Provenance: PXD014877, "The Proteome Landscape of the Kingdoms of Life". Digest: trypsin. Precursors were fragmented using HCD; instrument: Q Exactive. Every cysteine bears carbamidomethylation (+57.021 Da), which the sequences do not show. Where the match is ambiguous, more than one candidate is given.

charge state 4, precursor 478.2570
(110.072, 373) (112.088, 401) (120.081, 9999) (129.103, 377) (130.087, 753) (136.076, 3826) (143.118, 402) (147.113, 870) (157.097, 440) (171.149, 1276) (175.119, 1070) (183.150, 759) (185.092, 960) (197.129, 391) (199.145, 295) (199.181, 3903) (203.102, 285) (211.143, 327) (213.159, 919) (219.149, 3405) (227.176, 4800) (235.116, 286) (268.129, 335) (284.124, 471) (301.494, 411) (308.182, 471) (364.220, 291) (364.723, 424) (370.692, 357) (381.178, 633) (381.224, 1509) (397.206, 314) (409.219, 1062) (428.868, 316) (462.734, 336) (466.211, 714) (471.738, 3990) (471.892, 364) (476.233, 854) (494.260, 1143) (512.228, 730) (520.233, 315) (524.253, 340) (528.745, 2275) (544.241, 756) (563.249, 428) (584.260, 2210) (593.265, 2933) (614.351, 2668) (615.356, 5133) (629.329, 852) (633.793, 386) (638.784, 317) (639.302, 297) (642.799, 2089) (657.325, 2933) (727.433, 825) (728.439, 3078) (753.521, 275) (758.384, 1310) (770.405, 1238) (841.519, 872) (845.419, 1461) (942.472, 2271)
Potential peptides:
- LPPGEYIVVPSTFEPHK (likely)
- LPPGEYVLVPSTFEPHK (unlikely)
More than one sequence is compatible with the scan.
Observed mass: 1908.999 Da
Peak identities (first sequence): 110.072 is imm H | 120.081 is imm F | 129.103 is y(1)-H2O | 130.087 is y(1)-NH3 | 136.076 is imm Y | 147.113 is y(1) | 183.150 is a(2) | 211.143 is b(2) | 284.124 is int. PGE | 370.692 is y(6)-H2O++ | 381.178 is int. PPGE | 381.224 is y(3) | 462.734 is y(8)-H2O++ | 471.738 is y(8)++ | 494.260 is b(5) | 544.241 is int. PPGEY | 629.329 is a(6) | 657.325 is b(6) | 758.384 is y(6) | 770.405 is b(7) | 845.419 is y(7) | 942.472 is y(8)